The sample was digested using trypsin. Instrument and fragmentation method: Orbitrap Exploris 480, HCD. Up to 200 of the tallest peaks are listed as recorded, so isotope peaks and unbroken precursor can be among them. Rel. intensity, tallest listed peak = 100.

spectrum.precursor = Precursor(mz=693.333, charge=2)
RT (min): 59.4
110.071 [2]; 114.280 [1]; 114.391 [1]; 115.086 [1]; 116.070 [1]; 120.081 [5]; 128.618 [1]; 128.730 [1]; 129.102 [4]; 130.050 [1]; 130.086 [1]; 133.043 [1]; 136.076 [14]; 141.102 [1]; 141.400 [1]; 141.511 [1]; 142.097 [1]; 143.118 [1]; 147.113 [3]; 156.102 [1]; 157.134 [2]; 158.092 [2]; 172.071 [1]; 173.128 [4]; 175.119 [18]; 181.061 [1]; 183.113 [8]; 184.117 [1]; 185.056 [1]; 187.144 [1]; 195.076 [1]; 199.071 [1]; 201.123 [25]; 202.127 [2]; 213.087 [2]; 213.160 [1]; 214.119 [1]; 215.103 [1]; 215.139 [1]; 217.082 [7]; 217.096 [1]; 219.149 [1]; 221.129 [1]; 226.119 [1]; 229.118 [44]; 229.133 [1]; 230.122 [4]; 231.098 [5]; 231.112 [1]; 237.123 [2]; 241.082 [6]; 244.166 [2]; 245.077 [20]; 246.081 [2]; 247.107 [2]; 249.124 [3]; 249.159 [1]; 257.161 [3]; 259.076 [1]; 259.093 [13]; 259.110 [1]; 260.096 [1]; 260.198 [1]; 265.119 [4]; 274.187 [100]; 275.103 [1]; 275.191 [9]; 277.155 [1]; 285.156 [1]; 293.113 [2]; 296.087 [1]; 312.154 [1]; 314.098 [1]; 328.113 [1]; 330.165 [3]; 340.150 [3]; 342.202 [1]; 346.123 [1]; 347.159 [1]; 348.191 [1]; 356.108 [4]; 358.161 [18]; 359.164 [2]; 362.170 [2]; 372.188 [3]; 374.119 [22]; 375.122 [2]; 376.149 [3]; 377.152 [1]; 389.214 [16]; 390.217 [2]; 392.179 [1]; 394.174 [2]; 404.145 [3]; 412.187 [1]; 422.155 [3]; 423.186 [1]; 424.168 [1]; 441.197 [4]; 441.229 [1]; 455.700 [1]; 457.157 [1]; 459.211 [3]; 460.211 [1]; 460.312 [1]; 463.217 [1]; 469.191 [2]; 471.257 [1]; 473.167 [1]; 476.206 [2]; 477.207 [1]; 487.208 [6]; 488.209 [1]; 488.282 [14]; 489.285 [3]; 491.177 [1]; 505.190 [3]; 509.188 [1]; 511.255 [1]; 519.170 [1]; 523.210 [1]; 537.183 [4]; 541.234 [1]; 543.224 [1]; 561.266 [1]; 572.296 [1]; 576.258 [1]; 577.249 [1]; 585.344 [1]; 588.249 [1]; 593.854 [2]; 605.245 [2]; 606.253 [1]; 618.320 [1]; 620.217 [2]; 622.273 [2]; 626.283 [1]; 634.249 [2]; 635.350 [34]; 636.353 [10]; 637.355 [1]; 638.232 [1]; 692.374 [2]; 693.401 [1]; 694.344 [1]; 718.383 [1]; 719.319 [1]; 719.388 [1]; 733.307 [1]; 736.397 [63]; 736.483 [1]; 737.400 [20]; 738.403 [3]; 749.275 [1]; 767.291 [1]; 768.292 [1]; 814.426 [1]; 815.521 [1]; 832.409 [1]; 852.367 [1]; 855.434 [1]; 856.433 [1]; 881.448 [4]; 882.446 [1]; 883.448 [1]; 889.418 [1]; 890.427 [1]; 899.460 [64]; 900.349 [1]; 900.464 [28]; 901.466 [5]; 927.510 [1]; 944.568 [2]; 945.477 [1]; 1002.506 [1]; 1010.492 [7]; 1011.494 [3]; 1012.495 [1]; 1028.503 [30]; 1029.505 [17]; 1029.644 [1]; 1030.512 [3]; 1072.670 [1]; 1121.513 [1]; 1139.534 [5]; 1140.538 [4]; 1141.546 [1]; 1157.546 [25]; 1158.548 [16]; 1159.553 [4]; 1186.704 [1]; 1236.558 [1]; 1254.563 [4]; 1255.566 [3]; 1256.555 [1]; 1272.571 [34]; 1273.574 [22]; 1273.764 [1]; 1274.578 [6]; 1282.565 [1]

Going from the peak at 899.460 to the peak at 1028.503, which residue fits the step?
They sit 129.043 apart, and that matches glutamate (E) (residue mass 129.043).

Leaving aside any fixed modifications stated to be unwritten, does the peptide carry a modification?
No, there is none to report.

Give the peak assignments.
y1 +R 175.119 | y2 +V 274.187 | y3 +D 389.214 | y4 +V 488.282 | y5 +F 635.350 | y6 +T 736.397 | y7 +Y 899.460 | y8 +E 1028.503 | y9 +E 1157.546 | y10 +D 1272.571 | b2 +ID 229.118 | b3 +E 358.161 | b4 +E 487.208 | y1-17 158.092 | y2-17 257.161 | y3-17 372.188 | y4-17 471.257 | y5-17 618.320 | y6-18 718.383 | y7-18 881.448 | y7-18(2+) 441.229 | y8-18 1010.492 | y9-18 1139.534 | y10-18 1254.563 | b3-18 340.150 | b4-18 469.191 | b6-18 733.307 | a2 201.123 | a3 330.165 | a4 459.211 | int VD 215.103 | int DE-28 217.082 | int TF-28 221.129 | int EE-28 231.098 | int TF-18 231.112 | int YT-28 237.123 | int EE-18 241.082 | int DE 245.077 | int YT-18 247.107 | int TF 249.124 | int EE 259.093 | int YT 265.119 | int EY-18 275.103 | int EY 293.113 | int TFV 348.191 | int DEE-18 356.108 | int FVD 362.170 | int DEE 374.119 | int YTF-18 394.174 | int EEY-18 404.145 | int YTF 412.187 | int EEY 422.155 | int TFVD 463.217 | int YTFV 511.255 | int DEEY 537.183 | F immonium 120.081 | Y immonium 136.076 | a2+i 202.127 | b2+i 230.122 | int DE+i 246.081 | int EE+i 260.096 | y2+i 275.191 | b3+i 359.164 | int DEE+i 375.122 | y3+i 390.217 | a4+i 460.211 | b4+i 488.209 | y4+i 489.285 | y5+i 636.353 | y5+2i 637.355 | y6-18+i 719.388 | y6+i 737.400 | y6+2i 738.403 | y7-18+i 882.446 | y7-18+2i 883.448 | y7+i 900.464 | y7+2i 901.466 | y8-18+i 1011.494 | y8-18+2i 1012.495 | y8+i 1029.505 | y8+2i 1030.512 | y9-18+i 1140.538 | y9-18+2i 1141.546 | y9+i 1158.548 | y9+2i 1159.553 | y10-18+i 1255.566 | y10+i 1273.574 | y10+2i 1274.578

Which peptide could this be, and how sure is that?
{"IDEEYTFVDVR": "99%"}